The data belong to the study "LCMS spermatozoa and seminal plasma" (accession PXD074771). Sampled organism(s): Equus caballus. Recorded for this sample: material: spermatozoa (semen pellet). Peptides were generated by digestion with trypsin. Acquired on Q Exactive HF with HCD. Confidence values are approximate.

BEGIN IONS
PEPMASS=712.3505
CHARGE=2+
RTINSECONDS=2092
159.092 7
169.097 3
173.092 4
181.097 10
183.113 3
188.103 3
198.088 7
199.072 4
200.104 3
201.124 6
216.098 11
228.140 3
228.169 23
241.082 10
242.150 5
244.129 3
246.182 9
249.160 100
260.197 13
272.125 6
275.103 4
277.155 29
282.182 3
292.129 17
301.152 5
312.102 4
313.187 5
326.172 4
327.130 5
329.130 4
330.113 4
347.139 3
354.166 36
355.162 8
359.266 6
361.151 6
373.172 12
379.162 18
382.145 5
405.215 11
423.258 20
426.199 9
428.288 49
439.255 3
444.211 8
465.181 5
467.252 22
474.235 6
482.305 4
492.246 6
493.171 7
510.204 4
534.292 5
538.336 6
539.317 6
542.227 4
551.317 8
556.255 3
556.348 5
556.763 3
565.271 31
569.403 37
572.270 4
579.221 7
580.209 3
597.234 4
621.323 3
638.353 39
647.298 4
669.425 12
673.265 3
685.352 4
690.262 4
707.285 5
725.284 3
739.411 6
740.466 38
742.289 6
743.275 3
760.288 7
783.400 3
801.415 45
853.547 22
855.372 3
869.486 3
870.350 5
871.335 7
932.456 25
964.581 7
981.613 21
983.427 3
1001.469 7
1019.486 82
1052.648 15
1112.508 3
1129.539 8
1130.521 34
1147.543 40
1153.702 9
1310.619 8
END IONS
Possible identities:
#1 LYQSMYSQYLK - 99%
Formula: C66H98N14O19S
Calculated mass: 1422.6853 Da
Mass error: +0.8 ppm
Bond coverage: 9 of 10
Precursor neutral mass: 1422.686 Da
Order not fixed by the main ion series: L10-K11
Annotated peaks:
188.103	internal-QS-CO
198.088	internal-QS-H2O
216.098	internal-QS
249.160	a2
260.197	y2
277.155	b2
292.129	internal-YQ
329.130	internal-QSM-H2O
347.139	internal-QSM
361.151	internal-YQS-H2O
379.162	internal-YQS
382.145	internal-SMY
405.215	b3
423.258	y3
474.235	b4-H2O
492.246	b4
510.204	internal-YQSM
534.292	y4-NH3
542.227	internal-YSQY
551.317	y4
565.271	y9-H2O^2+
621.323	y5-NH3
638.353	y5
647.298	y10-NH3^2+
783.400	y6-H2O
801.415	y6
855.372	b7-H2O
932.456	y7
983.427	b8-H2O
1001.469	y8-H2O
1019.486	y8
1129.539	y9-H2O
1130.521	y9-NH3
1147.543	y9
1310.619	y10
Further peaks fit a co-eluting peptide: GDVTAQIALQPALK, 2+, precursor 712.91. Ions: b3 272.125, b4 373.172, y4 428.288, b5 444.211, y5 556.348, b6 572.270, b7 685.352, y7 740.466, y8 853.547, y9 981.613, y10 1052.648, y11 1153.702